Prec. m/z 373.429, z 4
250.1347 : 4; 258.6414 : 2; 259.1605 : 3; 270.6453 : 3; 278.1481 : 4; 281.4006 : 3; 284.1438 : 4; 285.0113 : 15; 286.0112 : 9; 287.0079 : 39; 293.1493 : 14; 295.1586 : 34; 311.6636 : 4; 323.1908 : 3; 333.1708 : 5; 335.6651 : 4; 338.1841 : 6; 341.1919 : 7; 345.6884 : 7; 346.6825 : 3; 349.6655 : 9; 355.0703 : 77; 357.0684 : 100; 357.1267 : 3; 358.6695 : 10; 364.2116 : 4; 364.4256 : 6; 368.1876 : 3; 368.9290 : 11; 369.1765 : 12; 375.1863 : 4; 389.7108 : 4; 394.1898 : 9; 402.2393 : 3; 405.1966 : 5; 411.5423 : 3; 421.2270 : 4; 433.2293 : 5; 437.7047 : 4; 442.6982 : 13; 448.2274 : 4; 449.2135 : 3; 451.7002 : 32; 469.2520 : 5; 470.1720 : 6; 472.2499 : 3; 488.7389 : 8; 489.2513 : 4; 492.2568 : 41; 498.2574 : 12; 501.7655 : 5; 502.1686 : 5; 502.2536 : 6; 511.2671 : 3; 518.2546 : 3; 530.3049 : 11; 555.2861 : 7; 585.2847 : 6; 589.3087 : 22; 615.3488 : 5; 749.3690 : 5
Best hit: FRGHSMADPAT[Dehydrated]YR, strong
Modified residues: dehydration on T11 | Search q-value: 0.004 | Protein match: Pyruvate dehydrogenase E1 component subunit alpha (pdhA, Q1D8Y8) | Residues: 258-270 | Taxon: Myxococcus xanthus | Neutral mass: 1489.687 Da | Residues whose order the peaks leave open: F1-H4, Y12-R13
Assignments: 284.1438 b5-H2O++; 293.1493 b5++; 295.1586 y5++; 338.1841 y2; 349.6655 b6-H2O++; 358.6695 b6++; 368.9290 p-H2O++++; 369.1765 p-NH3++++; 394.1898 b7++; 421.2270 y3; 442.6982 b8-H2O++; 451.7002 b8++; 492.2568 y4; 498.2574 b4; 585.2847 b5; 589.3087 y5

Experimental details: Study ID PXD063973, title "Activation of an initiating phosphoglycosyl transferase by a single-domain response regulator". Species sampled: Myxococcus xanthus DK 1622. The study asks how the phosphorylated single-domain response regulator EpsW activates exopolysaccharide biosynthesis in Myxococcus xanthus. It compares whole-cell proteomes of an epsW deletion mutant and wild type, and uses MiniTurbo proximity labelling (mTurbo-EpsW versus an sfGFP-mTurbo control) in wild type, difE and difD difG mutant backgrounds to find EpsW interaction partners. Sample conditions: strain: DK1622 background; material: cells. Protein cleavage by trypsin. Fragmentation by HCD; spectra measured on Orbitrap Exploris 480.